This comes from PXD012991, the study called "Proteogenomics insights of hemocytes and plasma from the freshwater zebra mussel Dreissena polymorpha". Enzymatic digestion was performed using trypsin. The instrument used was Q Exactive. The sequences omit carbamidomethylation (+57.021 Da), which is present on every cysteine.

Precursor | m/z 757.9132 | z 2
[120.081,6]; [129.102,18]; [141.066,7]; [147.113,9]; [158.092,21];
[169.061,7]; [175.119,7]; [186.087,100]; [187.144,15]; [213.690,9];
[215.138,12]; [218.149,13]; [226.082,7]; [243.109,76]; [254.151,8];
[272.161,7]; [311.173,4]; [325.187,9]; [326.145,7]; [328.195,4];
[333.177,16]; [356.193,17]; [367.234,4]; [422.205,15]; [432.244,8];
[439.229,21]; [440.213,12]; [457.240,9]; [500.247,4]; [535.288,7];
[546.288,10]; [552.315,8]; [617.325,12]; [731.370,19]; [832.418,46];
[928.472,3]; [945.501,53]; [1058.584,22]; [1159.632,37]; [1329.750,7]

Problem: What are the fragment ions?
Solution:
ion	m/z
y(1)-H2O	129.102
y(1)	147.113
a(2)	158.092
b(2)-NH3	169.061
b(2)	186.087
internal LT-CO	187.144
internal LT	215.138
y(2)	218.149
b(3)-NH3	226.082
b(3)	243.109
internal GLT-H2O	254.151
internal GLT	272.161
a(4)	328.195
y(3)	333.177
b(4)	356.193
y(4)	432.244
b(5)-H2O	439.229
b(5)-NH3	440.213
b(5)	457.240
y(5)	546.288
b(6)-H2O	552.315
y(6)	617.325
y(7)	731.370
y(8)	832.418
y(9)-NH3	928.472
y(9)	945.501
y(10)	1058.584
y(11)	1159.632

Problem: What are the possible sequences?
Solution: NAGLTILTNANVDAK - confident, 99%

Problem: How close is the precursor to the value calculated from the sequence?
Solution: Error in ppm: +1.2 (calculated m/z 757.9123).